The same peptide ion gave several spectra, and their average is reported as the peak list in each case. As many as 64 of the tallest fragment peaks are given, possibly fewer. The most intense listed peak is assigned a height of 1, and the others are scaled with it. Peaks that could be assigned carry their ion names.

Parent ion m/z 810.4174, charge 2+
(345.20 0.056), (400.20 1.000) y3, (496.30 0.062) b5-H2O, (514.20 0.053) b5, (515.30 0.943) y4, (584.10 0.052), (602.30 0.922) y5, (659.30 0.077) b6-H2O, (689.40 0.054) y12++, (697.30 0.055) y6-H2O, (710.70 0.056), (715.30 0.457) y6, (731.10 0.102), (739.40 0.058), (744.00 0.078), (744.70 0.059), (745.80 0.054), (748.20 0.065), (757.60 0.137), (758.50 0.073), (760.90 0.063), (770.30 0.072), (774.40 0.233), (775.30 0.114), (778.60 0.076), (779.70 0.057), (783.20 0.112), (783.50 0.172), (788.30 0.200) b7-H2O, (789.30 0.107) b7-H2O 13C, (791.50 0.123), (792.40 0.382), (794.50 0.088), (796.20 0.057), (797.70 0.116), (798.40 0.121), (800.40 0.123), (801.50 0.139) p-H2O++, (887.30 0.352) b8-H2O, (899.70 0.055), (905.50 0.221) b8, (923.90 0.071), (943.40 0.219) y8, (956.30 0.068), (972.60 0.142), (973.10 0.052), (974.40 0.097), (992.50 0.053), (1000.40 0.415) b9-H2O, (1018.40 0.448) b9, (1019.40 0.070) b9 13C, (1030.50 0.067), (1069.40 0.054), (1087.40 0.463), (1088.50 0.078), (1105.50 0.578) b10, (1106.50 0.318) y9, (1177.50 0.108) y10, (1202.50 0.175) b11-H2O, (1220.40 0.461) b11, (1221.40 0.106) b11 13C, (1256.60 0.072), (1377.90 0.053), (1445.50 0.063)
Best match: EISLAYEVLSDPQR (0.99)
Mods: none
Chemical formula: C71H114N18O25
Theoretical neutral mass: 1618.8203 Da
Intensity explained: 65%
Organism: Schizosaccharomyces pombe
Order taken from the database: E1-I2, S3-L4, E7-V8, P12-R14

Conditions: The sample comes from Schizosaccharomyces pombe. Fragment ions were generated by CID. Expect fragment mass errors of up to 0.5 m/z.